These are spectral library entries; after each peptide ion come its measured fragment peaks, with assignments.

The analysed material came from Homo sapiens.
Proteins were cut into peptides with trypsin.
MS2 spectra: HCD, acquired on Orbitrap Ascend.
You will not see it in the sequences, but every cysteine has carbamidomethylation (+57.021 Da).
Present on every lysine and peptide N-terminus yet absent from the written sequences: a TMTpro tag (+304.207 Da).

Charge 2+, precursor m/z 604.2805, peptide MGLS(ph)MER
157.10 2
158.09 2 y_1-NH3
175.12 7 y_1
230.17 1
365.72 4
384.71 1
388.70 1
389.20 2
435.20 2 y_3
436.26 2 b_1
451.32 1
454.22 1
540.29 1
546.29 2
555.29 100 parent-H3PO4++
564.30 7
606.36 2 b_3
674.33 2 y_6-H3PO4
675.38 1 b_4-H3PO4
796.40 1
806.42 2 b_5-H3PO4
880.41 1
931.41 1
935.47 3 b_6-H3PO4
947.44 3
948.44 10
952.45 9
954.46 9
996.48 2
Match probability: 99%